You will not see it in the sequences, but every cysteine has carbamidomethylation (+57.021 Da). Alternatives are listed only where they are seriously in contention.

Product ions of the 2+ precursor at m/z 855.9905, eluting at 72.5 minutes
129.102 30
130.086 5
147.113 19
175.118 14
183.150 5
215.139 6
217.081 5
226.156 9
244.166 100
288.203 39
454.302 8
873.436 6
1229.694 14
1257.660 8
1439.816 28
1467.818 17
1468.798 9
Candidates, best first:
* RVESVSQSLASLPIPK, probability 0.90
Molecular formula: C75H131N21O24
Calculated monoisotopic mass: 1709.9676 Da
Bonds covered: 4 of 15
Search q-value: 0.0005
Precursor neutral mass: 1709.966 Da
Stretches of unproven order: R1-S8, L9-L12, P13-I14
What each peak is:
244.166,y2
129.102,y1-18
1439.816,a14
147.113,y1
1467.818,b14
226.156,y2-18
454.302,y4
873.436,b8
130.086,y1-17
217.081,int. ES

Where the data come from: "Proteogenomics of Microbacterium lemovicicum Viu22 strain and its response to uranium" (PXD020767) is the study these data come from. The material is from Microbacterium sp. LEw-1055. Shotgun proteomics of the bacterium Microbacterium lemovicicum Viu22 exposed to 10 µM uranyl nitrate versus an untreated control, sampled at 30 min, 4 h and 24 h. Proteins were identified against a database derived from the strain's complete genome. Experimental condition: strain: Viu22. Protease for the digest: trypsin. Note that the instrument was Q Exactive HF.